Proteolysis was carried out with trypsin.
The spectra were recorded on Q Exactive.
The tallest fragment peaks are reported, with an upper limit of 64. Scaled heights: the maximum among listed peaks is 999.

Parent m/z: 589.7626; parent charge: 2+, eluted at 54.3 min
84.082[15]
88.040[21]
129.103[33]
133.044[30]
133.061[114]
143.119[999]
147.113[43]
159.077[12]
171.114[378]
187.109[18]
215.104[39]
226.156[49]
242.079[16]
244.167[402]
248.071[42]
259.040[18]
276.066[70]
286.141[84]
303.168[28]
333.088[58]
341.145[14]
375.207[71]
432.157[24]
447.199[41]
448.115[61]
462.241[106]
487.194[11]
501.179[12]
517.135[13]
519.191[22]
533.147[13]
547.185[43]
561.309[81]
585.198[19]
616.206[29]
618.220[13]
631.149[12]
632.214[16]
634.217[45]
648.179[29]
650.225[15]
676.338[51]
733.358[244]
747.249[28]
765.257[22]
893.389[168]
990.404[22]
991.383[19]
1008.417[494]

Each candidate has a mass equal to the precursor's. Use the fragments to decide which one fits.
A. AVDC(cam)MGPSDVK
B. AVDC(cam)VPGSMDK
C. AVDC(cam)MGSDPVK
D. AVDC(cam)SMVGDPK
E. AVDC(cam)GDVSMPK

Answer: E

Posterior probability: 99%
Peak identities: 147.113 = y1; 244.167 = y2; 375.207 = y3; 462.241 = y4; 561.309 = y5; 676.338 = y6; 733.358 = y7; 893.389 = y8; 447.199 = y8++; 1008.417 = y9; 171.114 = b2; 286.141 = b3; 618.220 = b6; 129.103 = y1-H2O; 226.156 = y2-H2O; 990.404 = y9-H2O; 991.383 = y9-NH3; 143.119 = a2; 187.109 = internal VS; 215.104 = internal VD; 248.071 = internal DC(cam)-CO; 276.066 = internal DC(cam); 333.088 = internal DC(cam)G; 432.157 = internal VDC(cam)G; 448.115 = internal DC(cam)GD; 84.082 = Imm-K-NH3; 88.040 = Imm-D; 133.044 = Imm-C(cam)